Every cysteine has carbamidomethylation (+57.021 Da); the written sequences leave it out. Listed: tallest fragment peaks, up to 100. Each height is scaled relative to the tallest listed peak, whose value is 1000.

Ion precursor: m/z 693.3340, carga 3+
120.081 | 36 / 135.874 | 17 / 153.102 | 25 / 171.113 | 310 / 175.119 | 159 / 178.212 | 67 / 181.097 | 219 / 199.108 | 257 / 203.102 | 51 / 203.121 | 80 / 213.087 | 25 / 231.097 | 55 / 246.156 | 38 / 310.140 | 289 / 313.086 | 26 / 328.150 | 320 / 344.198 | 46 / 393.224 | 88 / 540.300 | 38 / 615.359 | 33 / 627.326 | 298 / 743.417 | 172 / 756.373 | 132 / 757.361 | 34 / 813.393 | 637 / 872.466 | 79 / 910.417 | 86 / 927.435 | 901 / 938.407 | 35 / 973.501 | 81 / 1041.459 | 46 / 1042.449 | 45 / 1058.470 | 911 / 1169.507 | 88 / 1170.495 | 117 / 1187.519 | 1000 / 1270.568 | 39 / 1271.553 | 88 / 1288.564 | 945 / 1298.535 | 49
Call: MVILDEADSMTEGAQQALR (confidence 0.90)
Mods: none
Species: Trichoplusia ni
Residues the ladder does not order: M1-I3, L4-M10, G13-A14, Q15-L18
Ions assigned: y1 at 175.119, a2 at 203.121, b3 at 344.198, y5 at 615.359, y7 at 743.417, y8 at 872.466, y9 at 973.501

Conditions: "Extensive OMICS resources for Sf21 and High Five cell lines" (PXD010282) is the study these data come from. The study covers Spodoptera frugiperda and Trichoplusia ni. Sample details: strain: High Five; material: cells; extract: tryptic peptides, high pH reversed-phase prefractionated; method: MaxQuant Andromeda peak list, HCD FTMS. Cleaved with trypsin. Peaks come from MaxQuant's processed lists, in which most multiply charged fragments are given as 1+.